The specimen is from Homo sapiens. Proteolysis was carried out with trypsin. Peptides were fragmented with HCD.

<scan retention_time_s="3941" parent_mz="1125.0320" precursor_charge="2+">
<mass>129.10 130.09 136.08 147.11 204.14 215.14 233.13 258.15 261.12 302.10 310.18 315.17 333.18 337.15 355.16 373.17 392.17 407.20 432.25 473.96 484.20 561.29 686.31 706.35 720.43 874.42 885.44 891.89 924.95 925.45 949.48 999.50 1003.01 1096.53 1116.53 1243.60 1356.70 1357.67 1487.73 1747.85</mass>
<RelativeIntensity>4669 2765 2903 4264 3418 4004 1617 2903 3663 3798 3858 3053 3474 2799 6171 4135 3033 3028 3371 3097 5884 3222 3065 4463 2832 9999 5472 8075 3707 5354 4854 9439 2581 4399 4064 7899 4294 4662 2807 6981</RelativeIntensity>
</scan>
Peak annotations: 147.11 y(1); 407.20 y(3); 706.35 y(6); 949.48 y(8); 1096.53 y(9); 1243.60 y(10); 1356.70 y(11); 1487.73 y(12); 1747.85 y(14); 874.42 y(14)(2+); 924.95 y(15)(2+); 1003.01 y(17)(2+); 302.10 b(3); 129.10 y(1)-H2O; 130.09 y(1)-NH3; 258.15 y(2)-H2O; 484.20 b(5)-H2O; 1116.53 precursor-NH3(2+); 233.13 internal PY-CO; 261.12 internal PY; 373.17 internal DGVT; 392.17 internal PYM; 136.08 Imm-Y; 925.45 y(15)(2+) iso1
Peptide candidates:
1. EDGVTPYMIFFKDGLEMEK	99%
Modifications: none; Explained intensity: 60%; Cleavages seen: 12 of 18